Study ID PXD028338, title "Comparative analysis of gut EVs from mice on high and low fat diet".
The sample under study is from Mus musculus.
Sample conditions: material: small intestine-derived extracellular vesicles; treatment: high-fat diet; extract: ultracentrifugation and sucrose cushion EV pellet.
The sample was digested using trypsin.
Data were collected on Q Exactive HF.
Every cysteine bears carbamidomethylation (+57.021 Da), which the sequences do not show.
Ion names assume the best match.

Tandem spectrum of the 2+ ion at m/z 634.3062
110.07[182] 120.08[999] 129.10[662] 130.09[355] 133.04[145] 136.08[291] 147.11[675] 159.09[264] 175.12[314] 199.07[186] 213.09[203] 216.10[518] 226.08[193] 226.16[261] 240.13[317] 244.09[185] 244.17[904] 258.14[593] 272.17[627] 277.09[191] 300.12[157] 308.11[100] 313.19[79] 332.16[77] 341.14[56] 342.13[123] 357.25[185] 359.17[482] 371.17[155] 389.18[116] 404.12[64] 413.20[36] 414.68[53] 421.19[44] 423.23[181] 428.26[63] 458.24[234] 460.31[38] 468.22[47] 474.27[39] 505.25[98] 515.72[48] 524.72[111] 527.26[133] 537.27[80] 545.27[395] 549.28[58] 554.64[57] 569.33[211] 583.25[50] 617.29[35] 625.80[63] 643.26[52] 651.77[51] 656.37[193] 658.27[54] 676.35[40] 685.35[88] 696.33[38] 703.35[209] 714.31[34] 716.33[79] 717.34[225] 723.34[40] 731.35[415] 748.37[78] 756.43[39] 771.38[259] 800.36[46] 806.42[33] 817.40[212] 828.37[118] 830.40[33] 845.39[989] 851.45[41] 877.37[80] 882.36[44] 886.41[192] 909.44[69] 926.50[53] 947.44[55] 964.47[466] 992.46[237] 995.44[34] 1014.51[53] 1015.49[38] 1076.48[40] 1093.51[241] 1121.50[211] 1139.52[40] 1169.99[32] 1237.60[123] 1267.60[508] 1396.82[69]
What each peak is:
Imm-F 120.08
y1-H2O+ 129.10
y1-NH3+ 130.09
y1+ 147.11
Imm-W 159.09
y2-H2O+ 258.14
b3+ 359.17
b7-NH3++ 414.68
y3+ 423.23
b4+ 458.24
b5-H2O+ 527.26
y4+ 537.27
b5+ 545.27
p-NH3++ 625.80
a6+ 703.35
y5+ 723.34
b6+ 731.35
a7+ 817.40
b7-NH3+ 828.37
b7+ 845.39
y7+ 909.44
a8+ 964.47
b8+ 992.46
a9+ 1093.51
b9+ 1121.50
p+ 1267.60
Proposed peptide: RSDVSWNFEK
ID confidence: 99%
Also possible: none
Modified residues: none
Calculated monoisotopic mass: 1266.5993 Da
Error: -1.1 ppm
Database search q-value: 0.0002
Protein match: Glutathione peroxidase 2 (Gpx2, Q9JHC0)
Species: Mus musculus